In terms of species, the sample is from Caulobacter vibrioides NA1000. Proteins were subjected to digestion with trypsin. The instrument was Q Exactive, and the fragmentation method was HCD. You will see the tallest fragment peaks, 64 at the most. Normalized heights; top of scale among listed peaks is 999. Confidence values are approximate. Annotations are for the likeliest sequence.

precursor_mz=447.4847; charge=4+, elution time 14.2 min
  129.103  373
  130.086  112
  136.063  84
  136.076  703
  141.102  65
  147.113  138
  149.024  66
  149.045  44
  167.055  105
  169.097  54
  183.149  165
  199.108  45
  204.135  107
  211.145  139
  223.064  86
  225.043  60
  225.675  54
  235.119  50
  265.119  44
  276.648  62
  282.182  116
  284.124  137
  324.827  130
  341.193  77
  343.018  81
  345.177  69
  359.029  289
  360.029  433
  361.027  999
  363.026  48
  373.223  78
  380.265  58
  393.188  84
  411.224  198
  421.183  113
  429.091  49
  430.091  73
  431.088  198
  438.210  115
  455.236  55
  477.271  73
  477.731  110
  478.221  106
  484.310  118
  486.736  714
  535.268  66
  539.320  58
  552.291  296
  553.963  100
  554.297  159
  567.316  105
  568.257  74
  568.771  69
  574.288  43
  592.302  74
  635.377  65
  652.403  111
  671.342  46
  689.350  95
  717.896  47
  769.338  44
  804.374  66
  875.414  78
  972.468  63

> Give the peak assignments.
mz,ion
147.113,y1 +K
204.135,y2 +G
341.193,y3 +H
455.236,y4 +N
552.291,y5 +P
276.648,y5^2
689.350,y6 +H
345.177,y6^2
804.374,y7 +D
875.414,y8 +A
438.210,y8^2
972.468,y9 +P
486.736,y9^2
324.827,y9^3
652.403,b6
129.103,y1-18
130.086,y1-17
535.268,y5-17
477.731,y9-18^2
478.221,y9-17^2
635.377,b6-17
282.182,PLA internal
284.124,PAD internal
411.224,PLAE internal
421.183,PADH internal
574.288,PLAEY internal
671.342,PLAEYP internal
136.076,imm. Y

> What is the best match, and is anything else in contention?
LKPLAEYPADHPNHGK, probability 99%